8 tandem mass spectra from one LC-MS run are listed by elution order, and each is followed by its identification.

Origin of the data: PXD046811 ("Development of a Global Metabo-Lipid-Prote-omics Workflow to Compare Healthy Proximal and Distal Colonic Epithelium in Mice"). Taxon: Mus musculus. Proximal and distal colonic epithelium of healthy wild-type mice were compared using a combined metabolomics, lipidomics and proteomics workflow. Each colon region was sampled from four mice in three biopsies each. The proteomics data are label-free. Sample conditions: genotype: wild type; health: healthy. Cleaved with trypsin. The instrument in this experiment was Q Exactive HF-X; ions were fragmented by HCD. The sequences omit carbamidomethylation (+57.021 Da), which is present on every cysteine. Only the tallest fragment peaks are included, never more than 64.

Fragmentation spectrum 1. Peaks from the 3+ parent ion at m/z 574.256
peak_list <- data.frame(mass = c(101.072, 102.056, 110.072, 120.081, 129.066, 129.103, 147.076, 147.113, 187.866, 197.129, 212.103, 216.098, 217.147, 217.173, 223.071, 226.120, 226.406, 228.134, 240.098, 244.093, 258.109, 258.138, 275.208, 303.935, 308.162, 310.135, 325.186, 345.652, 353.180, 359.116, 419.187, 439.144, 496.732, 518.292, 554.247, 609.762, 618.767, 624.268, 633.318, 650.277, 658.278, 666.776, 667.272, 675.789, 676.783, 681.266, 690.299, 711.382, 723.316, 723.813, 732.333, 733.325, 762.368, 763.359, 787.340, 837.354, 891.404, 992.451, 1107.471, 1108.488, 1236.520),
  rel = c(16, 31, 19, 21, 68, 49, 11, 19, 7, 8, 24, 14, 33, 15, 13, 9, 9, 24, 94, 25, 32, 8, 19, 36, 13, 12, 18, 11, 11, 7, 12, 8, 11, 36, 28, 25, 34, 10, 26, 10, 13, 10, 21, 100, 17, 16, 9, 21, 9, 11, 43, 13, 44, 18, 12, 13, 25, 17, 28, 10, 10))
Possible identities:
- EQINEDTEEDGGEKK [99%]
Modifications: none; Chemical formula: C68H109N19O33; Theoretical neutral mass: 1719.7435 Da; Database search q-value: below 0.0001
Ions assigned: 147.11 -> y1+, 275.21 -> y2+, 518.29 -> y5+, 633.32 -> y6+, 762.37 -> y7+, 891.40 -> y8+, 992.45 -> y9+, 496.73 -> y9++, 1107.47 -> y10+, 554.25 -> y10++, 1236.52 -> y11+, 618.77 -> y11++, 675.79 -> y12++, 732.33 -> y13++, 258.11 -> b2+, 129.10 -> y1-H2O+, 308.16 -> y6-H2O++, 609.76 -> y11-H2O++, 666.78 -> y12-H2O++, 667.27 -> y12-NH3++, 723.32 -> y13-H2O++, 723.81 -> y13-NH3++, 787.34 -> y14-H2O++, 240.10 -> b2-H2O+, 353.18 -> b3-H2O+, 102.06 -> a1+, 216.10 -> int NE-CO, 228.13 -> int IN, 244.09 -> int NE, 101.07 -> imm(Q)

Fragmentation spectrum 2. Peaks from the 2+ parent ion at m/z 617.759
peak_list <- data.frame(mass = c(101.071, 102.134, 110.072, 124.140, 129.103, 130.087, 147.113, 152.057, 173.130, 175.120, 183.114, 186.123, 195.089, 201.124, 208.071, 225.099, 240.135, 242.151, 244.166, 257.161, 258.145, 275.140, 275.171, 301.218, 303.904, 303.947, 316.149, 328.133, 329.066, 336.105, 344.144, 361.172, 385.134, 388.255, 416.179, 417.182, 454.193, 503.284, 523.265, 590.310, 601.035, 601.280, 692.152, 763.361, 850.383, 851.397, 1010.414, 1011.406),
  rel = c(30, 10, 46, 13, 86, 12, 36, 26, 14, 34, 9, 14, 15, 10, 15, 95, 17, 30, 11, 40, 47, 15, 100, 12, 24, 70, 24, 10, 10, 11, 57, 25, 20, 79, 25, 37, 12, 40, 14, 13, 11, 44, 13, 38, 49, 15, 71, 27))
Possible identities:
- SHCSPSPCFR [90%]
Modifications: only the fixed ones; Chemical formula: C50H75N17O16S2; Theoretical neutral mass: 1233.5019 Da; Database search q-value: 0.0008
Ions assigned: 175.12 -> y1+, 763.36 -> y6+, 850.38 -> y7+, 1010.41 -> y8+, 225.10 -> b2+, 385.13 -> b3+, 417.18 -> y7-NH3++, 110.07 -> imm(H)

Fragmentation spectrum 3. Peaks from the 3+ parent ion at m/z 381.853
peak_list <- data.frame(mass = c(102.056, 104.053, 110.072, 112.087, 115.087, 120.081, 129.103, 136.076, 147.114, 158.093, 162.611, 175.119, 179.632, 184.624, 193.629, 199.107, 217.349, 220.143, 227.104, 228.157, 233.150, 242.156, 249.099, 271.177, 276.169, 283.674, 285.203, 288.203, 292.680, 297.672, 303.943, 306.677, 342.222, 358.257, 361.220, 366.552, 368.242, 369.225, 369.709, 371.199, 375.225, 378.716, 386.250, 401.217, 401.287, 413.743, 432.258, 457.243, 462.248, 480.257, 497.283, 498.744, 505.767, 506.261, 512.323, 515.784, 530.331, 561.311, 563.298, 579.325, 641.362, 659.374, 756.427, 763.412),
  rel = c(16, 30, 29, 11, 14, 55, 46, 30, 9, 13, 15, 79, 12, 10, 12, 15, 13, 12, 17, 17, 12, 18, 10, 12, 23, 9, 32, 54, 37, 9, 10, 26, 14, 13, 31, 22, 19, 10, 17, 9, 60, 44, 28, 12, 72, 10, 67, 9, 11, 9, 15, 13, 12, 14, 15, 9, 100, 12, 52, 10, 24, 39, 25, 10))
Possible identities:
- FSELEHPER [90%]
Modifications: none; Chemical formula: C50H74N14O17; Theoretical neutral mass: 1142.5356 Da; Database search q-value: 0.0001
Ions assigned: 175.12 -> y1+, 401.22 -> y3+, 498.74 -> y8++, 158.09 -> y1-NH3+, 102.06 -> imm(E), 110.07 -> imm(H), 112.09 -> imm(R-NH3), 120.08 -> imm(F)
Further peaks fit a co-eluting peptide: RKTPEELLR, charge 3, m/z 381.23; its peaks: 285.20 -> b2+, 288.20 -> y2+, 386.25 -> b3+, 401.29 -> y3+, 530.33 -> y4+, 659.37 -> y5+, 756.43 -> y6+

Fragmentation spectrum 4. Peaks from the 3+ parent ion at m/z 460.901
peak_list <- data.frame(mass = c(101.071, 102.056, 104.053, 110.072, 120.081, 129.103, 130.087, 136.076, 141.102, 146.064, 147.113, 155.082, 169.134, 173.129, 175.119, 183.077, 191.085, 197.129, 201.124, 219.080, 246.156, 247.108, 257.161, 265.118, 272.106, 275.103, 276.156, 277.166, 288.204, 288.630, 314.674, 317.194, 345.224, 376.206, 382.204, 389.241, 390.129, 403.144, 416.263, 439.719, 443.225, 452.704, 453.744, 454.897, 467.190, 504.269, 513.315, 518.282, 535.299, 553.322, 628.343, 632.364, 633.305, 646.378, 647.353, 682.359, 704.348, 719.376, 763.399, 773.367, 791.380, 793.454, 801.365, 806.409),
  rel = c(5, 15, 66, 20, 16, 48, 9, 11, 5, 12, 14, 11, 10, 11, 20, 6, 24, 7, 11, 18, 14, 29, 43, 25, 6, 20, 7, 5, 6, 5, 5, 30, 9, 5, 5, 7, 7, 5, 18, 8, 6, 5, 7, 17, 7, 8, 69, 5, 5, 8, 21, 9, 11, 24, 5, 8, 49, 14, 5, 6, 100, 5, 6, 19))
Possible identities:
- QAEEQIEHLQR [90%]
Modifications: none; Chemical formula: C57H93N19O21; Theoretical neutral mass: 1379.6793 Da; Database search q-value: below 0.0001
Ions assigned: 175.12 -> y1+, 416.26 -> y3+, 553.32 -> y4+, 277.17 -> y4++, 682.36 -> y5+, 453.74 -> y7-NH3++, 183.08 -> b2-NH3+, 101.07 -> a1+, 454.90 -> precursor-H2O+++, 102.06 -> imm(E), 110.07 -> imm(H)
Further peaks fit a co-eluting peptide: MSAEDIEK, charge 2, m/z 461.71; its peaks: 147.11 -> y1+, 219.08 -> b2+, 276.16 -> y2+, 389.24 -> y3+, 504.27 -> y4+, 704.35 -> y6+, 791.38 -> y7+

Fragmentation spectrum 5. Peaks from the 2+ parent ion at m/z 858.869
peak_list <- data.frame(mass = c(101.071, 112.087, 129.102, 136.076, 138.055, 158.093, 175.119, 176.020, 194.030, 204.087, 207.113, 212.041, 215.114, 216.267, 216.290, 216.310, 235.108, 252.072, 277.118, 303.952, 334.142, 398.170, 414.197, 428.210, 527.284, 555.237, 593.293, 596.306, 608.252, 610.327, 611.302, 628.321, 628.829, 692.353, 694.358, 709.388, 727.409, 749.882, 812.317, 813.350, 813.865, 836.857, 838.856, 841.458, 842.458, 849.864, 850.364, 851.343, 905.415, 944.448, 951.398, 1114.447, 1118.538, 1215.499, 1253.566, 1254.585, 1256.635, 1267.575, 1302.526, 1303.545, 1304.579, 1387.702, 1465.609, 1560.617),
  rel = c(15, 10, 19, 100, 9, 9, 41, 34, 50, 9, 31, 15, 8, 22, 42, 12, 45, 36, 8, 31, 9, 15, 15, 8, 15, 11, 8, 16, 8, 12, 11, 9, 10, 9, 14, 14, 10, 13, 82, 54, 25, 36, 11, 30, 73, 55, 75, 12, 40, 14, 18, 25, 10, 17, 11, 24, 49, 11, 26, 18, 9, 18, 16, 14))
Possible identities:
- YAYSTYRPCCYGR [90%]
Modifications: only the fixed ones; Chemical formula: C75H105N21O22S2; Theoretical neutral mass: 1715.7184 Da; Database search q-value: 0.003
Ions assigned: 175.12 -> y1+, 555.24 -> y4+, 812.32 -> y6+, 235.11 -> b2+, 398.17 -> b3+, 905.42 -> b7+, 158.09 -> y1-NH3+, 215.11 -> y2-NH3+, 951.40 -> y7-NH3+, 1114.45 -> y8-NH3+, 1215.50 -> y9-NH3+, 608.25 -> y9-NH3++, 1302.53 -> y10-NH3+, 1465.61 -> y11-NH3+, 207.11 -> a2+, 849.86 -> precursor-H2O++, 850.36 -> precursor-NH3++, 112.09 -> imm(R-NH3), 136.08 -> imm(Y)

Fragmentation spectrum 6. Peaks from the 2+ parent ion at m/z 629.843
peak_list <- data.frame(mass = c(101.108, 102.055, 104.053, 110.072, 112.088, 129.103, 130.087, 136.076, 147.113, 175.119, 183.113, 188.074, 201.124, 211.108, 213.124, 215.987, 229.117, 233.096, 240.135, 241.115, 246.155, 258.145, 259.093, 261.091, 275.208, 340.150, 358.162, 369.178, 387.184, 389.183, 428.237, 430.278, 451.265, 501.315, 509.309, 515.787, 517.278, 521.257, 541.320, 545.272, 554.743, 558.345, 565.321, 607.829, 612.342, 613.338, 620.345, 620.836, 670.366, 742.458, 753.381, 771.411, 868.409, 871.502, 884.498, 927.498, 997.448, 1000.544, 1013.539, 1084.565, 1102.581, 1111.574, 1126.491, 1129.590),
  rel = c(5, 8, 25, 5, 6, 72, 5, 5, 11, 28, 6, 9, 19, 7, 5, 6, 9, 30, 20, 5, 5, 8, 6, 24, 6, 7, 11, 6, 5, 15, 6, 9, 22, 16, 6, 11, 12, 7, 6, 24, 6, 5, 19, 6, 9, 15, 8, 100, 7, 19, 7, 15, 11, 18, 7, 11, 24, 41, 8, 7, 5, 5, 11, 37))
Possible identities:
- EVELTEINRR [99%]
Modifications: none; Chemical formula: C52H91N17O19; Theoretical neutral mass: 1257.6677 Da; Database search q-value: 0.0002
Ions assigned: 175.12 -> y1+, 558.35 -> y4+, 451.27 -> y7++, 515.79 -> y8++, 565.32 -> y9++, 229.12 -> b2+, 358.16 -> b3+, 1084.57 -> b9+, 428.24 -> y3-NH3+, 541.32 -> y4-NH3+, 670.37 -> y5-NH3+, 771.41 -> y6-NH3+, 884.50 -> y7-NH3+, 1013.54 -> y8-NH3+, 211.11 -> b2-H2O+, 340.15 -> b3-H2O+, 102.06 -> a1+, 201.12 -> a2+, 620.84 -> precursor-H2O++, 112.09 -> imm(R-NH3)
Further peaks fit a co-eluting peptide: KEEELQAALAR, charge 2, m/z 629.34; its peaks: 246.16 -> y2+, 258.15 -> b2+, 430.28 -> y4+, 501.32 -> y5+, 742.46 -> y7+, 871.50 -> y8+, 1000.54 -> y9+, 1129.59 -> y10+

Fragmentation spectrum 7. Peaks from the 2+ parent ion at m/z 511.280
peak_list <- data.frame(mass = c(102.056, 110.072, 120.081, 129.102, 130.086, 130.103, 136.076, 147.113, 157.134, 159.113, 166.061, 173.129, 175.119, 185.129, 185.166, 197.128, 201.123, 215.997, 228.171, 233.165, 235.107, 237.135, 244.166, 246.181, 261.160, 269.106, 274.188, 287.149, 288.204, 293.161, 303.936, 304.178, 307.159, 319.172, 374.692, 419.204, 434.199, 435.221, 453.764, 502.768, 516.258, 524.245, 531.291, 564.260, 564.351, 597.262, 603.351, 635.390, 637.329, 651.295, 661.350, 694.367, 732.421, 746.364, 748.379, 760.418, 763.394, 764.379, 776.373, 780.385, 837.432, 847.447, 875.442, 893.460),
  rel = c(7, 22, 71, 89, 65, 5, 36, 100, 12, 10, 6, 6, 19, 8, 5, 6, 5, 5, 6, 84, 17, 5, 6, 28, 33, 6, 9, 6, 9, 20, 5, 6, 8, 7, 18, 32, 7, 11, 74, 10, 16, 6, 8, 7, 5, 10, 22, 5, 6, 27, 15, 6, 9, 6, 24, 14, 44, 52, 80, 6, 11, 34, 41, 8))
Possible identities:
- DFRPPYVK [99%]
Modifications: none; Chemical formula: C49H72N12O12; Theoretical neutral mass: 1020.5393 Da; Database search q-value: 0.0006
Ions assigned: 147.11 -> y1+, 246.18 -> y2+, 603.35 -> y5+, 453.76 -> y7++, 419.20 -> b3+, 516.26 -> b4+, 307.16 -> b5++, 776.37 -> b6+, 875.44 -> b7+, 129.10 -> y1-H2O+, 130.09 -> y1-NH3+, 228.17 -> y2-H2O+, 235.11 -> a2+, 748.38 -> a6+, 847.45 -> a7+, 502.77 -> precursor-NH3++, 304.18 -> int FR, 120.08 -> imm(F), 136.08 -> imm(Y)

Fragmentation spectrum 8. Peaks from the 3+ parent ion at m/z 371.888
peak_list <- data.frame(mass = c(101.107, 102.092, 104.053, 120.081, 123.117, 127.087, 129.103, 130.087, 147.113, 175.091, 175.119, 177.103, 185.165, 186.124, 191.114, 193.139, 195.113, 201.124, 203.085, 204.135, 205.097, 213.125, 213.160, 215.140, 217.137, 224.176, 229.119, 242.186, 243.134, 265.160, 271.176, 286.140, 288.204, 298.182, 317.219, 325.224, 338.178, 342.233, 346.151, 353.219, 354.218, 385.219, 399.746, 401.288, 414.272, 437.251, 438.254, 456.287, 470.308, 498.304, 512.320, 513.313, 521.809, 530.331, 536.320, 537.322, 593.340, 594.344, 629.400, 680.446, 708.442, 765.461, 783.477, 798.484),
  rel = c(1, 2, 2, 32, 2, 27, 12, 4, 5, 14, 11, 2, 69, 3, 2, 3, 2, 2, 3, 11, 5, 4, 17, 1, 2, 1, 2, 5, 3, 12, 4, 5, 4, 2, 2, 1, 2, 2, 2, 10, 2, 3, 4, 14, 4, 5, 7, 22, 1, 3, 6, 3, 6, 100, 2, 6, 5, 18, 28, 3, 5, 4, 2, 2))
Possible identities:
- AMLDRIPLGK [90%]
Modifications: none; Chemical formula: C49H88N14O13S; Theoretical neutral mass: 1112.6376 Da; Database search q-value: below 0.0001
Ions assigned: 147.11 -> y1+, 204.14 -> y2+, 317.22 -> y3+, 414.27 -> y4+, 342.23 -> y6++, 798.48 -> y7+, 399.75 -> y7++, 456.29 -> y8++, 521.81 -> y9++, 203.09 -> b2+, 129.10 -> y1-H2O+, 130.09 -> y1-NH3+, 186.12 -> y2-H2O+, 175.09 -> a2+, 101.11 -> imm(K), 104.05 -> imm(M)